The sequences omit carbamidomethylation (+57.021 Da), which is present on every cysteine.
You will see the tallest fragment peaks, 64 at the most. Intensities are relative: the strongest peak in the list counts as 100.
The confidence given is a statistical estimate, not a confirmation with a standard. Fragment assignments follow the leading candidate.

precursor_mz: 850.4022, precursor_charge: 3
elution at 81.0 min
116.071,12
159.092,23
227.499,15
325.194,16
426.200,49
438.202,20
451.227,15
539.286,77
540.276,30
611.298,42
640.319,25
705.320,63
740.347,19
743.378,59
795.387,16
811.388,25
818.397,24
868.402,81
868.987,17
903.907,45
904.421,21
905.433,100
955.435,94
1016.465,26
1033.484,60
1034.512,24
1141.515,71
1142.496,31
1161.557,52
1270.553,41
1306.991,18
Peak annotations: 611.298: y(5), 740.347: y(6), 811.388: y(7), 868.402: y(8), 955.435: y(9), 1141.515: y(10), 1270.553: y(11), 903.907: y(16)++, 743.378: b(6), 640.319: b(11)++, 905.433: b(16)++, 438.202: int(PPEN), 159.092: W immonium
Proposed peptide: M(+15.99)KPNIE(+14.02)PPENVEWSGAEASMFR [very weak] / M(+15.99)K(+14.02)PNIEPPENVEWSGAEASMFR [very weak]
Measured neutral mass: 2548.185 Da

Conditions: The sample under study is from Homo sapiens. Anti-HA immunoprecipitation from HA-EZH2-transfected RPMI8226 cells; SDS-PAGE, Coomassie-stained bands excised, reduced/alkylated, trypsin digested; nano-LC-MS/MS on LTQ Orbitrap with 1100 HPLC. Experimental condition: strain: RPMI8226; material: myeloma cell line immunoprecipitate; genotype: transfected with HA-EZH2 plasmid; treatment: anti-HA immunoprecipitation (bait HA-EZH2); extract: anti-HA immunoprecipitate, SDS-PAGE gel band, trypsin digest. The digest was prepared with trypsin. Acquisition details: instrument LTQ Orbitrap, fragmentation HCD.